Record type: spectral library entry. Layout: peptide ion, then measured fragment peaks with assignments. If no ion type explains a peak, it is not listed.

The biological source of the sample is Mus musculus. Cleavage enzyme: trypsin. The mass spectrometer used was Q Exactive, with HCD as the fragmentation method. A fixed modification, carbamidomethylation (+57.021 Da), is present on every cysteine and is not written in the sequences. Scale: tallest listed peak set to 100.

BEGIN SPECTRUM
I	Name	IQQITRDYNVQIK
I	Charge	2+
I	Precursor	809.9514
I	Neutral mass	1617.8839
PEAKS
(129.103 68) "y1-H2O"|(130.087 41) "y1-NH3"|(136.076 12) "imm. Y"|(147.113 91) "y1"
(214.155 15) "a2"|(225.124 9) "b2-NH3"|(242.151 48) "b2"|(242.187 9) "y2-H2O"
(260.198 93) "y2"|(370.209 18) "b3"|(371.232 13) "y3-NH3"|(373.184 19) "internal TRD"
(388.256 38) "y3"|(487.329 13) "y4"|(566.792 64) "b9²⁺"|(616.325 46) "b10²⁺"
(680.356 44) "b11²⁺"|(689.380 11) "y11²⁺"|(736.894 11) "b12²⁺"|(753.406 17) "y12²⁺"
(764.438 15) "y6"|(855.463 34) "b7"|(1018.532 19) "b8"|(1119.597 12) "y9-NH3"
(1132.580 44) "b9"|(1136.607 10) "y9"|(1231.643 95) "b10"|(1249.698 10) "y10"
(1359.708 100) "b11"|(1444.785 13) "a12"|(1472.784 17) "b12"
END SPECTRUM
Confidence: 0.99

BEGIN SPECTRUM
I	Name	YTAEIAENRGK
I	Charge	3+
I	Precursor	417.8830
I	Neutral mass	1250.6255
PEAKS
(87.056 4) "imm. N"|(102.056 7) "imm. E"|(129.103 17) "y1-H2O"|(130.087 8) "y1-NH3"
(136.076 100) "imm. Y"|(145.098 11) "internal TA-CO"|(147.113 11) "y1"|(155.081 4) "internal TA-H2O"
(173.093 24) "internal TA"|(201.087 20) "internal AE"|(204.135 2) "y2"|(237.124 20) "a2"
(237.644 3) "y4²⁺"|(247.108 4) "b2-H2O"|(265.118 6) "b2"|(302.137 9) "internal TAE"
(314.171 4) "internal AEI"|(337.683 7) "y6²⁺"|(394.226 14) "y7²⁺"|(449.742 10) "y8-H2O²⁺"
(458.746 6) "y8²⁺"|(474.279 10) "y4"|(494.266 19) "y9²⁺"|(524.756 7) "b9²⁺"
(544.790 15) "y10²⁺"|(603.322 13) "y5"|(657.333 3) "y6-NH3"|(674.360 35) "y6"
(787.447 15) "y7"|(916.492 6) "y8"
END SPECTRUM
Confidence: 0.99

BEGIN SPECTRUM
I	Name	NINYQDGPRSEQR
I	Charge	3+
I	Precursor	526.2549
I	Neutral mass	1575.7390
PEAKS
(136.076 25) "imm. Y"|(175.119 10) "y1"|(200.140 57) "a2"|(211.108 2) "b2-NH3"
(228.135 8) "b2"|(303.179 15) "y2"|(406.703 2) "y7-NH3²⁺"|(415.219 60) "y7²⁺"
(472.732 3) "y8²⁺"|(519.251 2) "y4"|(528.253 1) "y9-NH3²⁺"|(536.762 6) "y9²⁺"
(618.294 19) "y10²⁺"|(666.804 16) "y11-NH3²⁺"|(675.316 100) "y11²⁺"|(731.852 7) "y12²⁺"
END SPECTRUM
Confidence: 0.99

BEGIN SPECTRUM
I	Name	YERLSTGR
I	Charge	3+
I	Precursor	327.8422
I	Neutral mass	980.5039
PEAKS
(74.061 2) "imm. T"|(84.045 4) "imm. E-H2O"|(86.097 52) "imm. L/I"|(102.056 3) "imm. E"
(112.087 3) "imm. R-NH3"|(136.076 99) "imm. Y"|(158.093 4) "y1-NH3"|(175.120 6) "y1"
(215.115 2) "y2-NH3"|(232.141 8) "y2"|(265.119 3) "a2"|(286.151 3) "internal ER"
(333.188 11) "y3"|(336.694 3) "y6-NH3²⁺"|(345.207 27) "y6²⁺"|(400.723 25) "y7-H2O²⁺"
(409.728 100) "y7²⁺"|(420.221 10) "y4"|(449.216 4) "b3"|(533.306 5) "y5"
END SPECTRUM
Confidence: 0.99